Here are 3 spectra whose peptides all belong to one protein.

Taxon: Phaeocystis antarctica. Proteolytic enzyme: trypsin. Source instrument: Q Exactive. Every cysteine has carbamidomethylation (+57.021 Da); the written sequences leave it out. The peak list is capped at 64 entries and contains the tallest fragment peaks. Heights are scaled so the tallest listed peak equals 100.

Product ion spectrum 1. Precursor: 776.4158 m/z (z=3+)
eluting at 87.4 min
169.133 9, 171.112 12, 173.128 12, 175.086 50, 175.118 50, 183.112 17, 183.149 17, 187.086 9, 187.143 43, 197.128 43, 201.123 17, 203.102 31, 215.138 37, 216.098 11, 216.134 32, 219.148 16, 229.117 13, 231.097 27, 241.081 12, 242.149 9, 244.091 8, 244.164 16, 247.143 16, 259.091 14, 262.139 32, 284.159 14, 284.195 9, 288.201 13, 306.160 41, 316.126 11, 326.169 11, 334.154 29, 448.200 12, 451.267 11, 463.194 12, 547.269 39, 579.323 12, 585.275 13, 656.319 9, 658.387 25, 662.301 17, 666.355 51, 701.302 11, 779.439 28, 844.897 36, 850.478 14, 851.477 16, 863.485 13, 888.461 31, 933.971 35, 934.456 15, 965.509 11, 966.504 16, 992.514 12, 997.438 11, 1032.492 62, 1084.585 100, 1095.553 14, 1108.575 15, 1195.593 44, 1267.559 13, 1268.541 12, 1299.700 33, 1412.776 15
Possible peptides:
1. LTEEEELALSKPVLIDVADDK (secure)
Identified fragments:
1084.585,y10+
187.143,a2+
197.128,b2-H2O+
547.269,y5+
215.138,b2+
1299.700,y12+
262.139,y2+
888.461,y8+
662.301,y6+
1412.776,y13+
863.485,y16++
992.514,y18++
448.200,y4+
326.169,b3-H2O+

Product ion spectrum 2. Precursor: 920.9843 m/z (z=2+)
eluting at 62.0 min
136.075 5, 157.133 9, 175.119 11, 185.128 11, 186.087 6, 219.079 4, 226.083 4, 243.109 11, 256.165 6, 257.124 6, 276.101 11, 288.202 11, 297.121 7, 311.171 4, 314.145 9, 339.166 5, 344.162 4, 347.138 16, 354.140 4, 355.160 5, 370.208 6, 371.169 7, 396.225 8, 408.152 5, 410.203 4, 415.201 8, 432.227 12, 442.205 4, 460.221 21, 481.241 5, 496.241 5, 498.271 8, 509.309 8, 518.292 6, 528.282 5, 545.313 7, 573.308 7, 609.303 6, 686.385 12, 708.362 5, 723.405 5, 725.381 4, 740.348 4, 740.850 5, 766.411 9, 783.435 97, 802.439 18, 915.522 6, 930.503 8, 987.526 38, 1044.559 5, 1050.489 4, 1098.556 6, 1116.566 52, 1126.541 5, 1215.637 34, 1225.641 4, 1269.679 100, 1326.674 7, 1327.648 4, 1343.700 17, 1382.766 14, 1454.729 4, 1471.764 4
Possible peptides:
1. AIANQQVEGFPPATELR (secure)
Identified fragments:
783.435,y7+
1116.566,y10+
987.526,y9+
1215.637,y11+
1343.700,y12+
686.385,y6+
243.109,int NQ
175.119,y1+
288.202,y2+
185.128,b2+
157.133,a2+
314.145,int ANQ
766.411,y7-NH3+
930.503,y8+
498.271,b5+
1326.674,y12-NH3+
371.169,int NQQ
1098.556,y10-H2O+
370.208,b4+
609.303,b6-NH3+
257.124,int QQ
256.165,b3+
518.292,y4+
186.087,int AN
481.241,b5-NH3+
708.362,b7-NH3+
496.241,int PPATE
442.205,int ANQQ
1471.764,y13+
1454.729,y13-NH3+

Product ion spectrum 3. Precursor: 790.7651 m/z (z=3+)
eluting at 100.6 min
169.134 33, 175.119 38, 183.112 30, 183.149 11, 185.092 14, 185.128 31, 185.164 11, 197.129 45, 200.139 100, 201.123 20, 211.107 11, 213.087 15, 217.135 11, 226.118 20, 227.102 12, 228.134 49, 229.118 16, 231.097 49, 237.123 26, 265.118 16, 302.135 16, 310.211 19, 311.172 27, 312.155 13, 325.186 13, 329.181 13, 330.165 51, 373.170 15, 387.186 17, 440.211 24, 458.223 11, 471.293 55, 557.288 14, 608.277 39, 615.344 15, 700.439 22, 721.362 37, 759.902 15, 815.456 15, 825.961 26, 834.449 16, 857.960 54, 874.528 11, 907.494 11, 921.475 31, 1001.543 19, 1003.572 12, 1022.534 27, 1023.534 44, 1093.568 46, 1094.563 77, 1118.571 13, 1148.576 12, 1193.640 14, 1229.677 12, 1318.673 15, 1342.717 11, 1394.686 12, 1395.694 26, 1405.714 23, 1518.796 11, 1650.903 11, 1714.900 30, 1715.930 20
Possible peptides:
1. NLTEVVPVLSGLM(ox)WDTKPQVK (secure)
Identified fragments:
200.139,a2+
471.293,y4+
857.960,y15++
330.165,int TEV
228.134,b2+
1714.900,y15+
311.172,b3-H2O+
825.961,y15-CH4SO++
440.211,b4-H2O+
1405.714,y12+
700.439,y6+
1001.543,y8+
310.211,int PVL
759.902,y13++
1318.673,y11+
815.456,y7+
557.288,b5+
312.155,b3-NH3+
325.186,int PQV
329.181,b3+
1148.576,y9+
458.223,b4+
907.494,y16++
1518.796,y13+
211.107,b2-NH3+

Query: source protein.
ABC transporter domain-containing protein (PANT1444_LOCUS2853, A0A7S0E382).

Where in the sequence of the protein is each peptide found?
NLTEVVPVLSGLMWDTKPQVK (172-192), AIANQQVEGFPPATELR (473-489), LTEEEELALSKPVLIDVADDK (791-811).

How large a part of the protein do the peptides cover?
A total of 59 of 1064 residues (6%).